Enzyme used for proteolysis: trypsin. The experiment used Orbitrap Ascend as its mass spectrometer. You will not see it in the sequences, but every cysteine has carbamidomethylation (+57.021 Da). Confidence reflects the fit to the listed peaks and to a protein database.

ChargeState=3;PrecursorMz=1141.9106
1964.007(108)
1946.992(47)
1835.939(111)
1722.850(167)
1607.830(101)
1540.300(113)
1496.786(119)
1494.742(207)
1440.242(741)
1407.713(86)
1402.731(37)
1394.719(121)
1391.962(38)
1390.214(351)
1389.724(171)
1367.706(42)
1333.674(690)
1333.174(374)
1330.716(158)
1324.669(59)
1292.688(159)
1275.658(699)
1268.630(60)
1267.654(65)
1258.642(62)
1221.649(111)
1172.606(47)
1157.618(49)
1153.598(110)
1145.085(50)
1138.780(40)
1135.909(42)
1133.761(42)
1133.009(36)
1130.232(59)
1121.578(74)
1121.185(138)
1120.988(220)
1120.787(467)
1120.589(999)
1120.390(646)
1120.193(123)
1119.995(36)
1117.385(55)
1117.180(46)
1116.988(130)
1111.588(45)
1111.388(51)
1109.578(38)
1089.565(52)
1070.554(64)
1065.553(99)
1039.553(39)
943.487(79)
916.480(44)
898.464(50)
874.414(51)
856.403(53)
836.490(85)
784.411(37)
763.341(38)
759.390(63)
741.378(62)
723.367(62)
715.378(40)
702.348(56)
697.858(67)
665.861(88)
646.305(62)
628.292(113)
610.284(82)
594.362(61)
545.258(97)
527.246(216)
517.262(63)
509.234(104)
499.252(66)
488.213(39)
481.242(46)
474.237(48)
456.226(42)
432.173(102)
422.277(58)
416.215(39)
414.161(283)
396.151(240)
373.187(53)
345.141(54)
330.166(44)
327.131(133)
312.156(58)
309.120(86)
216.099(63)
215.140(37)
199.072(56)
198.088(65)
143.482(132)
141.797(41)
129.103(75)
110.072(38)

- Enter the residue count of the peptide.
  A total of 31 residues.

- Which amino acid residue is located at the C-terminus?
  K (lysine).

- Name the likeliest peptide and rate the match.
  ESQSITLDPFQTIQLDISDAGVNDLETAFKK
Conf.: 0.99

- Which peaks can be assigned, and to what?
  129.10 [y1-H2O] | 198.09 [int. SQ-H2O] | 199.07 [b2-H2O] | 215.14 [int. IT] | 216.10 [int. SQ] | 312.16 [int. TLD-H2O] | 327.13 [b3-H2O] | 330.17 [int. TLD] | 345.14 [b3] | 373.19 [int. PFQ] | 414.16 [b4-H2O] | 416.22 [int. SQSI] | 422.28 [y3] | 432.17 [b4] | 474.24 [int. PFQT] | 488.21 [int. DPFQ] | 517.26 [a5] | 527.25 [b5-H2O] | 545.26 [b5] | 594.36 [y5] | 628.29 [b6-H2O] | 646.31 [b6] | 715.38 [int. PFQTIQ] | 741.38 [b7-H2O] | 759.39 [b7] | 836.49 [y7] | 856.40 [b8-H2O] | 874.41 [b8] | 1065.55 [y9] | 1089.57 [y20²⁺] | 1135.91 [p-H2O³⁺] | 1145.09 [y21-NH3²⁺] | 1153.60 [y21²⁺] | 1221.65 [y11] | 1275.66 [y23²⁺] | 1292.69 [y12] | 1324.67 [y24-NH3²⁺] | 1333.17 [y24²⁺] | 1333.67 [y24²⁺ M+1] | 1389.72 [y25²⁺] | 1390.21 [y25²⁺ M+1] | 1407.71 [y13] | 1440.24 [y26²⁺] | 1494.74 [y14] | 1496.79 [y27²⁺] | 1540.30 [y28²⁺] | 1607.83 [y15] | 1722.85 [y16] | 1835.94 [y17] | 1964.01 [y18]

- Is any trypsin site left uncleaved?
  1 left uncut: after K30.

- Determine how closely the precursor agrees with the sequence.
  Theoretical m/z 1141.9104; mass error +0.2 ppm.

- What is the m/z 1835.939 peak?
  At m/z 1835.939: y17, corresponding to the last 17 residues (LDISDAGVNDLETAFKK), charge 1+.